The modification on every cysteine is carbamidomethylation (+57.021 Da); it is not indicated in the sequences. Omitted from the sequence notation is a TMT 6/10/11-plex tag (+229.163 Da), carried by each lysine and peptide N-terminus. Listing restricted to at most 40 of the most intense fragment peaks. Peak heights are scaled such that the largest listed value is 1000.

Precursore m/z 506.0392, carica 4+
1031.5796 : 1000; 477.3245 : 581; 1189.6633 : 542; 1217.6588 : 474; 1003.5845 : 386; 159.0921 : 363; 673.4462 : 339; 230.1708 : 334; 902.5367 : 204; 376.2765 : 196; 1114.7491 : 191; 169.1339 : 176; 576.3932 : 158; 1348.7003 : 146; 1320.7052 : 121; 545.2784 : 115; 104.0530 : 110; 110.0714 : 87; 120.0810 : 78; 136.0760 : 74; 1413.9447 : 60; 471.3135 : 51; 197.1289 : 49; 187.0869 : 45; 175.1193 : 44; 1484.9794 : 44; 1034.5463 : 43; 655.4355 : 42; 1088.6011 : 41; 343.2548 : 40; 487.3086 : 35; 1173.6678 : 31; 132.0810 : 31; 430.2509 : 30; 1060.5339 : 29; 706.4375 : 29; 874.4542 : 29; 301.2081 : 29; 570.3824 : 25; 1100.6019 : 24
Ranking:
1. AEDKEWMPVTK - firm
Theoretical neutral mass: 2020.1272 Da | Precursor error: +0.3 ppm | Cleavages seen: 10 of 10 | Protein's organism: Homo sapiens | Precursor neutral mass: 2020.128 Da
Interpreted peaks: immonium M at 104.0530; immonium W at 159.0921; PV-CO internal at 169.1339; PV internal at 197.1289; cleaved tag at 230.1708; b1 at 301.2081; y1 at 376.2765; b2 at 430.2509; y2 at 477.3245; KE internal at 487.3086; b3 at 545.2784; y3 at 576.3932; y4-H2O at 655.4355; y4 at 673.4462; b4 at 902.5367; a5 at 1003.5845; b5 at 1031.5796; a6 at 1189.6633; b6 at 1217.6588; a7 at 1320.7052; b7 at 1348.7003

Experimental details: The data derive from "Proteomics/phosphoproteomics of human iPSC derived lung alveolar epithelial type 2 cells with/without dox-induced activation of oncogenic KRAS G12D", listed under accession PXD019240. The sample was sourced from Homo sapiens. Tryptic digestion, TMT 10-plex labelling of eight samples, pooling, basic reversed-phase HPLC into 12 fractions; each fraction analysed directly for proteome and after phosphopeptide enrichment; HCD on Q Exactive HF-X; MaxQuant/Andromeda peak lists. Enzymatic digestion was performed using trypsin. Source instrument: Q Exactive HF-X. Peaks come from MaxQuant's processed lists, in which most multiply charged fragments are given as 1+.